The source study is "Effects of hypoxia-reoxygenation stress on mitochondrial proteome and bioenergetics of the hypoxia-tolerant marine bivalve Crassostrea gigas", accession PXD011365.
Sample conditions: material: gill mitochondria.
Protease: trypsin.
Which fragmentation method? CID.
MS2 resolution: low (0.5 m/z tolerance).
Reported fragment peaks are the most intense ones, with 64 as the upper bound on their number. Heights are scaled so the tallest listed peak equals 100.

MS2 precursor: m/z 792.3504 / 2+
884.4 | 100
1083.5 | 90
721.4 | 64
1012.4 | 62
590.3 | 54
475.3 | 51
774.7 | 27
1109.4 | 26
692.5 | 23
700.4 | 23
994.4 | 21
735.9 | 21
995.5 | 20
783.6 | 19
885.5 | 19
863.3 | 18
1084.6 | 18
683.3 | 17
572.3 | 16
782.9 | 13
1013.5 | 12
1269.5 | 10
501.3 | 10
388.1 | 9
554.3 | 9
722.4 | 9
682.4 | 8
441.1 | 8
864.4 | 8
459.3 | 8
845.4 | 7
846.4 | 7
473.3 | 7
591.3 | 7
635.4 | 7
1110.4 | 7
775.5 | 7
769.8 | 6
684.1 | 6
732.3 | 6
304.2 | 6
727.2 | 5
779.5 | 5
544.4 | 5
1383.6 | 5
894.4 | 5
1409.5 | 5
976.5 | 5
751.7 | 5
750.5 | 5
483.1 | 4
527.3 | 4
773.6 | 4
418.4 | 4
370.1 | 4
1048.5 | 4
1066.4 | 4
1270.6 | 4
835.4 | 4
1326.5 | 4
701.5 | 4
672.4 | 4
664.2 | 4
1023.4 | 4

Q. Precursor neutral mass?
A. 1582.686 Da; that is (m/z − 1.00728) times 2.

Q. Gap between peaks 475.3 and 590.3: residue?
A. Subtraction gives 115.0, which matches the residue mass of aspartate (D) (115.0).

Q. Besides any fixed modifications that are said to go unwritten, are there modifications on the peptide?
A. The answer is no.

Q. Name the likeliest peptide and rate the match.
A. ISGGWAQYMDGNER
Certainty: secure

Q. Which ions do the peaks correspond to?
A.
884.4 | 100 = y7
1083.5 | 90 = y9
721.4 | 64 = y6
1012.4 | 62 = y8
590.3 | 54 = y5
475.3 | 51 = y4
774.7 | 27 = unassigned
1109.4 | 26 = b10
692.5 | 23 = y12²⁺
700.4 | 23 = b7
994.4 | 21 = b9 or y8-H2O
735.9 | 21 = y13²⁺
995.5 | 20 = unassigned
783.6 | 19 = precursor-H2O²⁺
885.5 | 19 = y7 iso1
863.3 | 18 = b8
1084.6 | 18 = y9 iso1
683.3 | 17 = b7-NH3
572.3 | 16 = b6
782.9 | 13 = unassigned
1013.5 | 12 = y8 iso1
1269.5 | 10 = y10
501.3 | 10 = b5
388.1 | 9 = unassigned
554.3 | 9 = b6-H2O
722.4 | 9 = y6 iso1
682.4 | 8 = b7-H2O
441.1 | 8 = unassigned
864.4 | 8 = b8 iso1
459.3 | 8 = unassigned
845.4 | 7 = b8-H2O
846.4 | 7 = unassigned
473.3 | 7 = a5
591.3 | 7 = y5 iso1
635.4 | 7 = y10²⁺
1110.4 | 7 = b10 iso1
775.5 | 7 = unassigned
769.8 | 6 = unassigned
684.1 | 6 = unassigned
732.3 | 6 = unassigned
304.2 | 6 = y2
727.2 | 5 = unassigned
779.5 | 5 = unassigned
544.4 | 5 = a6
1383.6 | 5 = y12
894.4 | 5 = unassigned
1409.5 | 5 = unassigned
976.5 | 5 = b9-H2O
751.7 | 5 = unassigned
750.5 | 5 = unassigned
483.1 | 4 = unassigned
527.3 | 4 = unassigned
773.6 | 4 = unassigned
418.4 | 4 = unassigned
370.1 | 4 = unassigned
1048.5 | 4 = unassigned
1066.4 | 4 = y9-NH3
1270.6 | 4 = y10 iso1
835.4 | 4 = unassigned
1326.5 | 4 = y11
701.5 | 4 = b7 iso1
672.4 | 4 = a7
664.2 | 4 = unassigned
1023.4 | 4 = unassigned

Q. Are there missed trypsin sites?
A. Missed sites: 0.

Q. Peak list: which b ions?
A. b5, b6, b7, b8 and b10.

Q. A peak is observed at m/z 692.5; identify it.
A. The signal at m/z 692.5 is annotated y12²⁺: the last 12 residues (GGWAQYMDGNER), charge 2+.

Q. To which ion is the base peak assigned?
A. mz=884.4; ion=y7; description=the last 7 residues (YMDGNER), charge 1+